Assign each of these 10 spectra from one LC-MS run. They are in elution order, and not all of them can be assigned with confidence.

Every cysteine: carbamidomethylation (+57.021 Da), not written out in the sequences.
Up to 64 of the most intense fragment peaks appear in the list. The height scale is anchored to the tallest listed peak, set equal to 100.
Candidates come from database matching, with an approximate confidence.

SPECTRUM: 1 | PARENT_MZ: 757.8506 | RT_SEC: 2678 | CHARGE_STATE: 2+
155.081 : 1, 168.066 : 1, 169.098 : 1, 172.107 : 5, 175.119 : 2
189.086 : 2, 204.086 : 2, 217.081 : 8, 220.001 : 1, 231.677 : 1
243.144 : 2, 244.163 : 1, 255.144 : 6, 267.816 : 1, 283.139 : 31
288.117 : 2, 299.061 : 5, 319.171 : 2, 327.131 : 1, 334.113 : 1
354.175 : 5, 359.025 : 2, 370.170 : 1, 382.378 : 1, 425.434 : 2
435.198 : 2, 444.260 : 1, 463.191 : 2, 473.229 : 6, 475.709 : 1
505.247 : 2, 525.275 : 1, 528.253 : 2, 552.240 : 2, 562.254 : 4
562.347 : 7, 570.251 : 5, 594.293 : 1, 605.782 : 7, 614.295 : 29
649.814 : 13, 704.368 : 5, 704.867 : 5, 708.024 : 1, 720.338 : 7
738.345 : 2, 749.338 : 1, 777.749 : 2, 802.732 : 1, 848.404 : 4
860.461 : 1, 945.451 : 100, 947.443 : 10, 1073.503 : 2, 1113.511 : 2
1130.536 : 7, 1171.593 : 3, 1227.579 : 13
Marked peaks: int PG at 155.08, int AP at 169.10, y1 at 175.12, a2 at 189.09, b2 at 217.08, int PGQ at 283.14, b3 at 288.12, y3 at 319.17, int APGQ at 354.18, y9^2 at 473.23, y4 at 505.25, y10-18^2 at 528.25, b6-18 at 552.24, b6 at 570.25, y12-17^2 at 605.78, y12^2 at 614.30, y13^2 at 649.81, y6 at 720.34, prec-17^2 at 749.34, y8 at 848.40, y9 at 945.45, y10 at 1073.50, y11-17 at 1113.51, y11 at 1130.54, y12 at 1227.58
Leading candidate: SQ(deam)APGQPGASQWGSR
Confidence in the match: 99%
Theoretical neutral mass: 1513.6910 Da | Error: -2.9 ppm | From protein: DAZ-associated protein 1 (DAZAP1, Q96EP5)

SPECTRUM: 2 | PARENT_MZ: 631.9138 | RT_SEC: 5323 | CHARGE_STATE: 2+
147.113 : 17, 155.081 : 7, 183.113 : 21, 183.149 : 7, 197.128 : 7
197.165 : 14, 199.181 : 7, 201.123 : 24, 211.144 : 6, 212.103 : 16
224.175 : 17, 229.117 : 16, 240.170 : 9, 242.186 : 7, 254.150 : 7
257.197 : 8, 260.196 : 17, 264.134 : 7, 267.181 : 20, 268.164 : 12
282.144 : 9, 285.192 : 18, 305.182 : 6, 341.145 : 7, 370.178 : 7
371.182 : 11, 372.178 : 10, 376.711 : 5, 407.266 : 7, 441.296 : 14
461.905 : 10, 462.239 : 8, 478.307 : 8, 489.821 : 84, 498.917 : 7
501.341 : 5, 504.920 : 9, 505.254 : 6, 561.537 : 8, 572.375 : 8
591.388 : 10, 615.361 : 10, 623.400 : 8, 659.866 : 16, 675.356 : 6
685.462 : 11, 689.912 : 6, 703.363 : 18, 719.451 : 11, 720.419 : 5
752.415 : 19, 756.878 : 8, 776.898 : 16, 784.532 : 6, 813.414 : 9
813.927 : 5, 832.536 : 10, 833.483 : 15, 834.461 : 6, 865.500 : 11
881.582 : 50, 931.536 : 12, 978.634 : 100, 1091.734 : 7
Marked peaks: y1 at 147.11, int LP-28 at 183.15, int PV at 197.13, int LP at 211.14, y2-18 at 242.19, a2 at 257.20, y2 at 260.20, b2-18 at 267.18, b2-17 at 268.16, b2 at 285.19, int LPPV at 407.27, y8^2 at 441.30, y9^2 at 489.82, y4 at 501.34, y5 at 572.38, int PPVLAI at 591.39, prec-17^2 at 623.40, y6 at 685.46, y7 at 784.53, y8 at 881.58, y9 at 978.63
Leading candidate: (carb)-KLPPVLAIQLK
Confidence in the match: 99%
Theoretical neutral mass: 1261.8122 Da | Error: +0.7 ppm | From protein: Ubiquitin carboxyl-terminal hydrolase 9X (USP9X, Q93008)

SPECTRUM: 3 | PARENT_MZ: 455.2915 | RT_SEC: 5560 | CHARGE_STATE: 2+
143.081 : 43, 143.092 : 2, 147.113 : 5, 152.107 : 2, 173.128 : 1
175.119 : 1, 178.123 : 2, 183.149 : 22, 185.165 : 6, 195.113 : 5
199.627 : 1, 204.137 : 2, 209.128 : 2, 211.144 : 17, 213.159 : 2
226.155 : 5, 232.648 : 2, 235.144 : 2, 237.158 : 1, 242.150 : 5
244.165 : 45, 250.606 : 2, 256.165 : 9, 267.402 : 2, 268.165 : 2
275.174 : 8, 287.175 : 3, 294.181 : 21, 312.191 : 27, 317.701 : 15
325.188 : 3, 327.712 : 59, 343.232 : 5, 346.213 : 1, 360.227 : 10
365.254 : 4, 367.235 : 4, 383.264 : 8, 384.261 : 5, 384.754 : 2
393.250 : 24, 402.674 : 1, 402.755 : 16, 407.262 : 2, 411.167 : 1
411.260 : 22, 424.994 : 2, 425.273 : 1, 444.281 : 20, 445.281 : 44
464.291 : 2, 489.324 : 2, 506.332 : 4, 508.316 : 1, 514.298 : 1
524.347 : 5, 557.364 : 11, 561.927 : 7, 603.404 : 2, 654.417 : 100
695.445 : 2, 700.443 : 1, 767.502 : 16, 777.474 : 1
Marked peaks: b1 at 143.08, y1 at 147.11, int LP-28 at 183.15, int LP at 211.14, y2-18 at 226.16, y2 at 244.17, b2 at 256.17, int PIT-18 at 294.18, int PIT at 312.19, y6^2 at 327.71, y3 at 343.23, int PITV at 411.26, int LPIT at 425.27, y4 at 444.28, int PITVP at 508.32, y5 at 557.36, y6 at 654.42, y7 at 767.50
Leading candidate: (carb)-VLPITVPK
Confidence in the match: 99%
Theoretical neutral mass: 908.5695 Da | Error: -1.2 ppm | From protein: Targeting protein for Xklp2 (TPX2, Q9ULW0)

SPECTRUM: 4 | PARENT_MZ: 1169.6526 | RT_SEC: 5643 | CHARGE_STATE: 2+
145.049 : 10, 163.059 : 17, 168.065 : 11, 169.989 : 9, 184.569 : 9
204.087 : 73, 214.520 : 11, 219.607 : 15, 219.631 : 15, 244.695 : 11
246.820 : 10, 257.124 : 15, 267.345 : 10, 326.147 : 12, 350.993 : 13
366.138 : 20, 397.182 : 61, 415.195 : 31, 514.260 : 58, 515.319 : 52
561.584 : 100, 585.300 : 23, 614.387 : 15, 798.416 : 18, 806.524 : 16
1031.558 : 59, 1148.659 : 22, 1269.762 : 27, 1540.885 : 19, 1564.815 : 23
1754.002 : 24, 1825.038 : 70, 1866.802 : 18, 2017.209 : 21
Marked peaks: b3 at 257.12, b4-18 at 326.15, b5-18 at 397.18, b5 at 415.20, b6 at 514.26, y5 at 515.32, b7 at 585.30, y6 at 614.39, b10 at 798.42, y13 at 1269.76, y16 at 1540.89, y19 at 1754.00, y20 at 1825.04
Leading candidate: (carb)-GGVSAVAGGVTAVGSAVVNKVPLTGK
Confidence in the match: 90%
Theoretical neutral mass: 2337.3016 Da | Error: -4.7 ppm | From protein: Transmembrane protein 263 (TMEM263, Q8WUH6)

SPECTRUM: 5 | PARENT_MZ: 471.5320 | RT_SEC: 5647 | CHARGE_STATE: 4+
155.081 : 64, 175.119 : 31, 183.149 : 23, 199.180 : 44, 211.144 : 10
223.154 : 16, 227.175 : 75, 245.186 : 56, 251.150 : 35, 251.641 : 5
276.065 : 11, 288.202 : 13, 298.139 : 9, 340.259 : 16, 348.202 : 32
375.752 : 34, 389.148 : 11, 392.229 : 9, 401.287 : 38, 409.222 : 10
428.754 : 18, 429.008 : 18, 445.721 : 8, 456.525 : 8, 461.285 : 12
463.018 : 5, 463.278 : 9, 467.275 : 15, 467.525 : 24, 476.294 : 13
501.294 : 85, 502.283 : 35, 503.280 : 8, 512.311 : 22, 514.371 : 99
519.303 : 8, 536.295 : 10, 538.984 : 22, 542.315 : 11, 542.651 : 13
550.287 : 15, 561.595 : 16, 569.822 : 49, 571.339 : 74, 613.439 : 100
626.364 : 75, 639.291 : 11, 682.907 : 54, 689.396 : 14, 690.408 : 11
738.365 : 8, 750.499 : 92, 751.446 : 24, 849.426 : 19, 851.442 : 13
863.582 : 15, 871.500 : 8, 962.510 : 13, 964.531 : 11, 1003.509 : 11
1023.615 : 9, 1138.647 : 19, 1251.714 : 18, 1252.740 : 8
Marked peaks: y1 at 175.12, int PL-28 at 183.15, int LL-28 at 199.18, int PL at 211.14, int LL at 227.18, b2-18 at 251.15, b4-17^2 at 251.64, int DC at 276.07, y2 at 288.20, int LLI at 340.26, int PLH at 348.20, y6^2 at 375.75, int LDC at 389.15, y3 at 401.29, y14^4 at 428.75, y14^4 M+1 at 429.01, int PLHL at 461.29, prec-17^4 at 467.28, prec-17^4 M+1 at 467.53, y12^3 at 501.29, y8^2 at 512.31, y4 at 514.37, b4 at 519.30, y13^3 at 538.98, y9^2 at 569.82, y14^3 at 571.34, y5 at 613.44, y10^2 at 626.36, y11^2 at 682.91, int PLHLLD at 689.40, y6 at 750.50, y7 at 863.58, b8-17 at 1003.51, y8 at 1023.62, y9 at 1138.65, y10 at 1251.71
Leading candidate: (carb)-KPLHLLDCIHVLLIR
Confidence in the match: 99%
Theoretical neutral mass: 1882.0975 Da | Error: +0.7 ppm | From protein: Nuclear pore complex protein Nup155 (NUP155, O75694)

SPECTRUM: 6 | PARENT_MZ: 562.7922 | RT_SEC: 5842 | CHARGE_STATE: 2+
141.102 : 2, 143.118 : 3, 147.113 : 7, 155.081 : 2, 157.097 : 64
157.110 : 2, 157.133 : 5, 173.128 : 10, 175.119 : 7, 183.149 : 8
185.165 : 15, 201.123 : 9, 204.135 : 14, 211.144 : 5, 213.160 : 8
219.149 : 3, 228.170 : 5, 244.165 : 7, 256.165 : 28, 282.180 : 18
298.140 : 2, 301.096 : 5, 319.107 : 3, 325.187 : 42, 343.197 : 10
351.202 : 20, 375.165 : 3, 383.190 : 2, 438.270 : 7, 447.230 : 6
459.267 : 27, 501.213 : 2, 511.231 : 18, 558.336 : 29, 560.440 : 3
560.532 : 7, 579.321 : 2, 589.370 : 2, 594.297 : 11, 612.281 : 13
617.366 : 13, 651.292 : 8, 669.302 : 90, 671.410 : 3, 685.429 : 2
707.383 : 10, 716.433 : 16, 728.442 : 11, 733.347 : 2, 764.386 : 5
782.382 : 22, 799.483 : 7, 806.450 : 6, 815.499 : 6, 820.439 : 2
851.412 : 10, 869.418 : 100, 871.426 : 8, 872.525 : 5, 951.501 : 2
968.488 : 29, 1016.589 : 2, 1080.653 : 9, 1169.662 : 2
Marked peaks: y1 at 147.11, b1 at 157.10, int SL-28 at 173.13, int SL at 201.12, y2 at 204.14, a2 at 228.17, b2 at 256.17, int GTC-18 at 301.10, int GTC at 319.11, b3-18 at 325.19, b3 at 343.20, y3 at 351.20, b4-18 at 438.27, y4 at 511.23, y5 at 612.28, y6-18 at 651.29, y6 at 669.30, y7 at 782.38, y8-18 at 851.41, y8 at 869.42, y9 at 968.49
Leading candidate: (carb)-LVSLGTCFGK
Confidence in the match: 99%
Theoretical neutral mass: 1123.5696 Da | Error: +0.2 ppm | From protein: 60S ribosome subunit biogenesis protein NIP7 homolog (NIP7, Q9Y221)

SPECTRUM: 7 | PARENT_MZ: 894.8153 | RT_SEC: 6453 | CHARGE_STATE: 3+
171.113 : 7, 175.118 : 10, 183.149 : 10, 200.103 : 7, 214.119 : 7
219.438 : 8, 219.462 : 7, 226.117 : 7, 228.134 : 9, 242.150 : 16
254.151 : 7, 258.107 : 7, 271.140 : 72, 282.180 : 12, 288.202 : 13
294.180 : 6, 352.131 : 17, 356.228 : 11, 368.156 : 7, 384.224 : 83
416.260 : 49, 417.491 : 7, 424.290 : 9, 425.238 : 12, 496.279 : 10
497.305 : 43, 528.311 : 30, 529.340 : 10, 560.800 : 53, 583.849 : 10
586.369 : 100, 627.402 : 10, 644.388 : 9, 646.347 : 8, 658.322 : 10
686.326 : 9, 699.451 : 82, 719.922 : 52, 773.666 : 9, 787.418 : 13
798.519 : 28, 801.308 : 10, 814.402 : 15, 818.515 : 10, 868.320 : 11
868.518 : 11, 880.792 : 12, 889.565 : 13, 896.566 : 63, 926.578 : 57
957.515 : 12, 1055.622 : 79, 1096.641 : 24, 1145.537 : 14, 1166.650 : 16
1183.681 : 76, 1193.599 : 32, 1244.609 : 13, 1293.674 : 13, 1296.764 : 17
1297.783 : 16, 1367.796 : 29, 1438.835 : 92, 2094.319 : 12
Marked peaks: int IG at 171.11, y1 at 175.12, int AQ at 200.10, int NV at 214.12, int QV at 228.13, int QL at 242.15, int QE at 258.11, b3 at 271.14, y2 at 288.20, a4 at 356.23, b4 at 384.22, y4 at 416.26, b5 at 497.31, y10^2 at 528.31, y5 at 529.34, y6 at 586.37, y7 at 699.45, y14^2 at 719.92, y8 at 798.52, y9 at 926.58, y10 at 1055.62, b11 at 1145.54, y11-17 at 1166.65, y11 at 1183.68, b12 at 1244.61, y12 at 1296.76, y13 at 1367.80, y14 at 1438.84
Leading candidate: AAQLIGTCSQ(deam)NVAAIQEQVLGLGALR
Confidence in the match: 50%
Lower-ranked matches: AAQLIGTCSQN(deam)VAAIQEQVLGLGALR (confidence 45%)
The peaks do not settle the modification site.
From protein: Hsp70-binding protein 1 (HSPBP1, Q9NZL4)

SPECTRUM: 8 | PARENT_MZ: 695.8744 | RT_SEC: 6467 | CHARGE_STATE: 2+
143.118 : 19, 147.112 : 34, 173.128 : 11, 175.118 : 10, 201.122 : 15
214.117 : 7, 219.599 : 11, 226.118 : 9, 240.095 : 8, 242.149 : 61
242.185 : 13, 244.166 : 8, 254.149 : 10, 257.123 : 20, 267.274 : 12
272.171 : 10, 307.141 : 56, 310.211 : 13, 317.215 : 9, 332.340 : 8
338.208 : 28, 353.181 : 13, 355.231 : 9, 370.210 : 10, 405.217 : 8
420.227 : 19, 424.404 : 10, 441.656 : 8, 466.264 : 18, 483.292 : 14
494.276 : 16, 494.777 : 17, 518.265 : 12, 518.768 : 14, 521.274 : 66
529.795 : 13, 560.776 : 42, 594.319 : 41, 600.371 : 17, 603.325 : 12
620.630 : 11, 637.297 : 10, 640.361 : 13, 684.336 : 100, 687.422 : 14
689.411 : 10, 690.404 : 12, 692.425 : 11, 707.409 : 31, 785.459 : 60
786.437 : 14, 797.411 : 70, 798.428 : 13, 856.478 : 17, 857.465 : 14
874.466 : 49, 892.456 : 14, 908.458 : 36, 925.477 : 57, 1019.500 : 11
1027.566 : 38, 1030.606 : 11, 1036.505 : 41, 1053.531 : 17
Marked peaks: y1 at 147.11, int LQ at 242.15, int QQ at 257.12, y2 at 307.14, a3 at 310.21, b3 at 338.21, int LLQ at 355.23, int LQQ at 370.21, y3 at 420.23, b4 at 466.26, int LLQQ at 483.29, y8-18^2 at 518.27, y8-17^2 at 518.77, y4 at 521.27, b5 at 594.32, y10^2 at 640.36, y5 at 684.34, b6 at 707.41, y6 at 797.41, y7-17 at 908.46, y7 at 925.48, y8-17 at 1036.51, y8 at 1053.53
Leading candidate: (pyro)-QLLQQLYTLCK
Confidence in the match: 99%
Theoretical neutral mass: 1389.7326 Da | Error: +1.2 ppm | From protein: Zinc finger and BTB domain-containing protein 40 (ZBTB40, Q9NUA8)

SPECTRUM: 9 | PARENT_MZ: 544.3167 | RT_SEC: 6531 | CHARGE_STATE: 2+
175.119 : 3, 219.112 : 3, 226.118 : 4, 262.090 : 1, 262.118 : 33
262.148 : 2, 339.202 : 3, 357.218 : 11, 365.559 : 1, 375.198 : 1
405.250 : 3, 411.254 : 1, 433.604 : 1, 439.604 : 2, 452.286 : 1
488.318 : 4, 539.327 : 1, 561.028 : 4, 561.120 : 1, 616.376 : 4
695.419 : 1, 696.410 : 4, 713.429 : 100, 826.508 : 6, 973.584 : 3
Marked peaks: y1 at 175.12, int PQ at 226.12, b2 at 262.12, y2 at 262.15, int IPQ at 339.20, y6^2 at 357.22, b3 at 375.20, y7-17^2 at 405.25, int IPQL at 452.29, y4 at 488.32, y5 at 616.38, y6-18 at 695.42, y6 at 713.43, y7 at 826.51, y8 at 973.58
Leading candidate: (carb)-AFIPQLLSR
Confidence in the match: 99%
Theoretical neutral mass: 1086.6186 Da | Error: +0.2 ppm | From protein: Insulin-degrading enzyme (IDE, P14735)

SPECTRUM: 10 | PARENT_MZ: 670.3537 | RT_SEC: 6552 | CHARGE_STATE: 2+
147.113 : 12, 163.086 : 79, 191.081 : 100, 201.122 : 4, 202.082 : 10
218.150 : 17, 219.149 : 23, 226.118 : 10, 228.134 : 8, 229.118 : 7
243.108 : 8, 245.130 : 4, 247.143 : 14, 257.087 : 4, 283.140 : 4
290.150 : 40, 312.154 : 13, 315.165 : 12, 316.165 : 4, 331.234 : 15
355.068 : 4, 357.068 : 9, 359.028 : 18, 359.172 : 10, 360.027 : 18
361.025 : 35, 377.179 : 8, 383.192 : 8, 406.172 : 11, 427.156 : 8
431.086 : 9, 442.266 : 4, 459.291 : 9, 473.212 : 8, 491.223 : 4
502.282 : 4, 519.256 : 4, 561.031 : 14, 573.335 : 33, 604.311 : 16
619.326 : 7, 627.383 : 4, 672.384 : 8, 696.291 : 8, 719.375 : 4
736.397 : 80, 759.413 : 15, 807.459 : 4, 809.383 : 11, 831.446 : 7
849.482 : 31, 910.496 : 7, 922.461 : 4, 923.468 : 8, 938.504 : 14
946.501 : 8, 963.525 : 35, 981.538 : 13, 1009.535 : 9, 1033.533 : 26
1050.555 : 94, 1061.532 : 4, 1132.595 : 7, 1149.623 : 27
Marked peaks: y1 at 147.11, a1 at 163.09, b1 at 191.08, y2-17 at 201.12, int SN at 202.08, y2 at 218.15, int NL at 228.13, int NQ at 243.11, b2 at 290.15, int SNL at 315.17, y3 at 331.23, b3-18 at 359.17, b3 at 377.18, int YNQ at 406.17, y4-17 at 442.27, y4 at 459.29, b4-18 at 473.21, b4 at 491.22, int LYNQ at 519.26, y5 at 573.34, b5 at 604.31, y6-17 at 719.38, y6 at 736.40, y7 at 849.48, y8-17 at 946.50, y8 at 963.53, y9-17 at 1033.53, y9 at 1050.56, y10-17 at 1132.60, y10 at 1149.62
Leading candidate: (carb)-FVSNLYNQLAK
Confidence in the match: 99%
Theoretical neutral mass: 1338.6932 Da | Error: -0.3 ppm | From protein: Rho GTPase-activating protein 35 (ARHGAP35, Q9NRY4)

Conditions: The sample material stems from Homo sapiens. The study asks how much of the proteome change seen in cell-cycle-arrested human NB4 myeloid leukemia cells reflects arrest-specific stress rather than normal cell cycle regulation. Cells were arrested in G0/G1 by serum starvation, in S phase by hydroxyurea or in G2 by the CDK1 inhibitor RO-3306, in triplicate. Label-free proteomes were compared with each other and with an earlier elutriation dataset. The sample: strain: NB4; material: cells; medium: RPMI-1640; method: label-free nanoLC-MS/MS, Q Exactive, Top10 HCD. For digestion, trypsin was used. Fragmentation = HCD.